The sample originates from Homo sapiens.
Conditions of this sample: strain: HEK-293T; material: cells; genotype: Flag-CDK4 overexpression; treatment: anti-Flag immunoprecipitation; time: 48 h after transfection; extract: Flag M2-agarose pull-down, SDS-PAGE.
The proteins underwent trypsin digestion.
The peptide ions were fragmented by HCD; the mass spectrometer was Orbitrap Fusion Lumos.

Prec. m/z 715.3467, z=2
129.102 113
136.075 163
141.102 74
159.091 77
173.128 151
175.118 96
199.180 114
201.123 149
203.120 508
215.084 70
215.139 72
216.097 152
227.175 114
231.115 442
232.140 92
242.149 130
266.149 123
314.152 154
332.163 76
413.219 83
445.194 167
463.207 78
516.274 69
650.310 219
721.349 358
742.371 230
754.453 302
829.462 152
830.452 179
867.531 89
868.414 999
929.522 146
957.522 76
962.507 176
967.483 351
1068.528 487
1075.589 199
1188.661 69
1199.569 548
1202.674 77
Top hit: MVMTVFAC[+71.0371]LMGR
Confidence in the match: more likely than not, 70%
Next best: nothing close
Observed mass: 1428.679 Da
Fragment ions: y7 (868.41), y10 (1199.57), a2 (203.12), y9 (1068.53), b2 (231.12), y6 (721.35), y8 (967.48), y5 (650.31), b4-H2O (445.19), internal-VMT-H2O (314.15), internal-TV-CO (173.13), internal-TV (201.12), y1 (175.12), y2 (232.14), b4 (463.21), internal-VMT (332.16)